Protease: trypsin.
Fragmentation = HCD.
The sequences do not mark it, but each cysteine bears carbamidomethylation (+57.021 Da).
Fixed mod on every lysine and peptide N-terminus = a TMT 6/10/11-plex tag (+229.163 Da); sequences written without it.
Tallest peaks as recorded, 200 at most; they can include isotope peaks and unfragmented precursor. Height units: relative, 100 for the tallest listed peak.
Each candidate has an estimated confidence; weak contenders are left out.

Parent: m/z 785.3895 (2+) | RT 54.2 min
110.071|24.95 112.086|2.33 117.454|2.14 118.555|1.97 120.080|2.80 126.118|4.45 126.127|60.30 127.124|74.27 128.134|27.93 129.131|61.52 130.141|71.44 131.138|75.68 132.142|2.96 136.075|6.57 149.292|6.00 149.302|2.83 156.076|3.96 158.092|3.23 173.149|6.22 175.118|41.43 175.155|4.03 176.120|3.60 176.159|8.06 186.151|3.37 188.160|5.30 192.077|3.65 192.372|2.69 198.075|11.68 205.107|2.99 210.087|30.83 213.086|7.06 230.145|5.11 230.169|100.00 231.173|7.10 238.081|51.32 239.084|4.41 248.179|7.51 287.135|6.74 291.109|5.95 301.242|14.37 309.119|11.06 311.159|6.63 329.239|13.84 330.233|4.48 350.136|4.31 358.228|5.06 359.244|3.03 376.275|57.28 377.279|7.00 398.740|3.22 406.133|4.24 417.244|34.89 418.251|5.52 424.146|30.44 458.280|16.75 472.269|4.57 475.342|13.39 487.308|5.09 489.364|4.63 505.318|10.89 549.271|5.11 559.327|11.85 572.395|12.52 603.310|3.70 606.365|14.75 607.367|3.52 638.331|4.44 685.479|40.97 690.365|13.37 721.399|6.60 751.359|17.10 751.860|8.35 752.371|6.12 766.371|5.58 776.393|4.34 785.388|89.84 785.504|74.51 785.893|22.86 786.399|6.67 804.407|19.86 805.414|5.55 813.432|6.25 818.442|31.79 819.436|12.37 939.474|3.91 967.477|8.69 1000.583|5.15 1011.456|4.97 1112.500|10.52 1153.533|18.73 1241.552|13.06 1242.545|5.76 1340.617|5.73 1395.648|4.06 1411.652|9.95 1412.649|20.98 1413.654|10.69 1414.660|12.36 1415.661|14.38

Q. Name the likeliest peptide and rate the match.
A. VETMNYADIER (confident)

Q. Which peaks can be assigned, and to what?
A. 112.086 [imm. R-NH3] | 126.118 [tag reporter] | 126.127 [tag reporter] | 127.124 [tag reporter] | 128.134 [tag reporter] | 129.131 [tag reporter] | 130.141 [tag reporter] | 131.138 [tag reporter] | 132.142 [tag reporter isotope] | 136.075 [imm. Y] | 158.092 [y1-NH3] | 175.118 [y1] | 176.120 [y1 isotope] | 230.169 [cleaved tag] | 231.173 [cleaved tag isotope] | 287.135 [y2-NH3] | 301.242 [a1] | 329.239 [b1] | 350.136 [internal-YAD] | 417.244 [y3] | 418.251 [y3 isotope] | 458.280 [b2] | 559.327 [b3] | 603.310 [y5] | 690.365 [b4] | 766.371 [y6] | 776.393 [precursor-H2O++] | 785.388 [precursor++] | 785.893 [precursor++ isotope] | 786.399 [precursor++ 2nd isotope] | 804.407 [b5] | 805.414 [b5 isotope] | 939.474 [a6] | 967.477 [b6] | 1011.456 [y8] | 1112.500 [y9] | 1153.533 [b8] | 1241.552 [y10] | 1242.545 [y10 isotope] | 1395.648 [b10]

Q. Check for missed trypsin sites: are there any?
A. Missed sites: 0.